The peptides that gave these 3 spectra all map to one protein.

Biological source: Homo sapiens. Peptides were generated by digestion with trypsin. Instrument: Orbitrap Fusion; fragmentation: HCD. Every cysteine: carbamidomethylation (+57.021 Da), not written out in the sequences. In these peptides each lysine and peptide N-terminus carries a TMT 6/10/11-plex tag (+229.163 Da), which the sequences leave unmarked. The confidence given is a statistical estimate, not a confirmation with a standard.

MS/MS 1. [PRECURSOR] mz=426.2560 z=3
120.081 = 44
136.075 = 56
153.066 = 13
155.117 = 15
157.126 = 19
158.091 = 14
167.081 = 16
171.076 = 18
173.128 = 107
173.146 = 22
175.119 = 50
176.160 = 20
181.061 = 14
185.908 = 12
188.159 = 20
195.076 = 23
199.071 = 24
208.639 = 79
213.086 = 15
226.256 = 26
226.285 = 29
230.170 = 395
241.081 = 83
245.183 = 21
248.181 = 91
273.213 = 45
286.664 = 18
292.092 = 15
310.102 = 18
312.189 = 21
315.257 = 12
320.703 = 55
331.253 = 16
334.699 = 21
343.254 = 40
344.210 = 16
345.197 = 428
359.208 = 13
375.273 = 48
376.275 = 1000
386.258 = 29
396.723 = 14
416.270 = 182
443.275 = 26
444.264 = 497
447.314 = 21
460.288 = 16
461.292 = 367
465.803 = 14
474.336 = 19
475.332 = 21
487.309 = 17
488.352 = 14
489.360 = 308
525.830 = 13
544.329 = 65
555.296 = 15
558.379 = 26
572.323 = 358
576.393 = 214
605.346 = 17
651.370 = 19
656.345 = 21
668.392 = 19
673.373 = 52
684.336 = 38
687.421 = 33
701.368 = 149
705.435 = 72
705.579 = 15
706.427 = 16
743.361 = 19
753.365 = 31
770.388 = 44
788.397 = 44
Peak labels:
m/z 376.275: y1 +K
m/z 489.360: y2 +L
m/z 245.183: y2²⁺
m/z 576.393: y3 +S
m/z 705.435: y4 +E
m/z 345.197: b1 +D
m/z 444.264: b2 +V
m/z 572.323: b3 +Q
m/z 701.368: b4 +E
m/z 788.397: b5 +S
m/z 558.379: y3-H2O
m/z 687.421: y4-H2O
m/z 555.296: b3-NH3
m/z 684.336: b4-NH3
m/z 770.388: b5-H2O
m/z 416.270: a2
m/z 544.329: a3
m/z 673.373: a4
m/z 230.170: tag ion
Top candidate: DVQESLK
Estimated probability: 98%
Competing matches: n/a

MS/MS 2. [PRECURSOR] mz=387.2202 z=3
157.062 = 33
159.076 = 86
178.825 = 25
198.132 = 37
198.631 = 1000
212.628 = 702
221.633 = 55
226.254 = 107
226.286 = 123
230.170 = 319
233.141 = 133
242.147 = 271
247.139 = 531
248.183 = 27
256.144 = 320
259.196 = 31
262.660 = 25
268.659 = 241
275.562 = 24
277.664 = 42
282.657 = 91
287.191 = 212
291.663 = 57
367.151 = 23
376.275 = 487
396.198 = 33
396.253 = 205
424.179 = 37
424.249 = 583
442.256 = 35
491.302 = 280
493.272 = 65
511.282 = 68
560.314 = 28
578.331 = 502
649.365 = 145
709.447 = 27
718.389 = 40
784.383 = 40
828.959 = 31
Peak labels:
m/z 376.275: y1 +K
m/z 491.302: y2 +D
m/z 578.331: y3 +S
m/z 649.365: y4 +A
m/z 287.191: b1 +G
m/z 424.249: b2 +H
m/z 212.628: b2²⁺
m/z 511.282: b3 +S
m/z 256.144: b3²⁺
m/z 291.663: b4²⁺ +A
m/z 784.383: b6 +SD
m/z 718.389: y5-H2O
m/z 493.272: b3-H2O
m/z 247.139: b3-H2O²⁺
m/z 282.657: b4-H2O²⁺
m/z 259.196: a1
m/z 396.253: a2
m/z 159.076: SA internal
m/z 230.170: tag ion
Top candidate: GHSASDK
Estimated probability: 99%
Competing matches: n/a

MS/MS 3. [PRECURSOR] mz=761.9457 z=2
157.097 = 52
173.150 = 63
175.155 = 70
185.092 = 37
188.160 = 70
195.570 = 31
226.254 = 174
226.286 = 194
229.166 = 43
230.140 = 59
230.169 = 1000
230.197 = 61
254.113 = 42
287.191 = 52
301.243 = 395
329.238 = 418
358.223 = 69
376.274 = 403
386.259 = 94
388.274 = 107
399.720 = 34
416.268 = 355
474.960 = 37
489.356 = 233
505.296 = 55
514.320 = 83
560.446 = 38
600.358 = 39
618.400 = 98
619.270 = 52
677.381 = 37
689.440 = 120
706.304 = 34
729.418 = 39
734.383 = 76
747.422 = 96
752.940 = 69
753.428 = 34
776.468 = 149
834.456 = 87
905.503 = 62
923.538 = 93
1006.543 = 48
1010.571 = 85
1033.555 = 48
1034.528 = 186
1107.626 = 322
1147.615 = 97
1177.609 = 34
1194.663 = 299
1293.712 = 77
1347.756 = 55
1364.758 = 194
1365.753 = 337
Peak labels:
m/z 376.274: y1 +K
m/z 489.356: y2 +L
m/z 618.400: y3 +E
m/z 689.440: y4 +A
m/z 776.468: y5 +S
m/z 923.538: y6 +F
m/z 1010.571: y7 +S
m/z 1107.626: y8 +P
m/z 1194.663: y9 +S
m/z 329.238: b1 +V
m/z 416.268: b2 +S
m/z 600.358: b4 +PS
m/z 747.422: b5 +F
m/z 834.456: b6 +S
m/z 905.503: b7 +A
m/z 1034.528: b8 +E
m/z 1147.615: b9 +L
m/z 1177.609: y9-NH3
m/z 729.418: b5-H2O
m/z 301.243: a1
m/z 388.274: a2
m/z 1006.543: a8
m/z 752.940: parent-H2O²⁺
m/z 753.428: parent-NH3²⁺
m/z 157.097: SP-CO internal
m/z 185.092: SP internal
m/z 619.270: PSFSAE internal
m/z 230.169: tag ion
Top candidate: VSPSFSAELK
Estimated probability: 99%
Competing matches: n/a

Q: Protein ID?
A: Origin recognition complex subunit 2 (ORC2, Q13416).

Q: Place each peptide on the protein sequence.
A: DVQESLK (77-83), GHSASDK (141-147), VSPSFSAELK (279-288).

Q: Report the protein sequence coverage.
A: The peptides include 24 of the 577 residues of the protein (4%).